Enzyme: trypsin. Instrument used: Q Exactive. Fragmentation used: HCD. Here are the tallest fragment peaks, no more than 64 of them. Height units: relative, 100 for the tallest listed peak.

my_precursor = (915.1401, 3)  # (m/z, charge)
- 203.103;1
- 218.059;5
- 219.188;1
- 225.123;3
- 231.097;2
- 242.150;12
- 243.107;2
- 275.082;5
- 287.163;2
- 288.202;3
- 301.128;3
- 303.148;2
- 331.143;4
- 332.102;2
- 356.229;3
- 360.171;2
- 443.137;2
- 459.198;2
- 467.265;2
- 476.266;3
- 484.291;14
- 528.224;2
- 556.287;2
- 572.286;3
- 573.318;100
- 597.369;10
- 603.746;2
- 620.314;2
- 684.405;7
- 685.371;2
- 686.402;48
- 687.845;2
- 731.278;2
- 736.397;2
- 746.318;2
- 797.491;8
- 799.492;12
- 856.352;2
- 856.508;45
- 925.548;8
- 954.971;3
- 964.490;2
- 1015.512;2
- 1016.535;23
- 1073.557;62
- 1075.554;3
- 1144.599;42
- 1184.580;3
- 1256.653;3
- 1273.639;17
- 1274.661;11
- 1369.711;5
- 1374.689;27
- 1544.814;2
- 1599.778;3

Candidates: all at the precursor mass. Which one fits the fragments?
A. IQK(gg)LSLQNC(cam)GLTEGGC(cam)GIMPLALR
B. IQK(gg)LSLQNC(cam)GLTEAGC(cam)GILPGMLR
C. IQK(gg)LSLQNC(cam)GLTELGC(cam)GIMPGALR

B, i.e. IQK(gg)LSLQNC(cam)GLTEAGC(cam)GILPGMLR. A count of matched b and y ions gives 15 for A, 23 for B and 15 for C.

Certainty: very strong
Labelled peaks:
573.318 → y5
1073.557 → y10
686.402 → y6
856.508 → y8
1144.599 → y11
1374.689 → y13
1016.535 → y9
1273.639 → y12
484.291 → b3
242.150 → b2
799.492 → y7
597.369 → b4
925.548 → b7
797.491 → b6
684.405 → b5
275.082 → int(NC(cam))
218.059 → int(C(cam)G)
1369.711 → b11
331.143 → int(C(cam)GL)
288.202 → y2
476.266 → y4
225.123 → b2-NH3
356.229 → int(K(gg)L)
1256.653 → b10
332.102 → int(NC(cam)G)
620.314 → b10-NH3(2+)
231.097 → int(TE)
1544.814 → y15
556.287 → y5-NH3
287.163 → y5(2+)
687.845 → y13(2+)
685.371 → b11(2+)
467.265 → b3-NH3
243.107 → int(QN)
203.103 → int(TE-CO)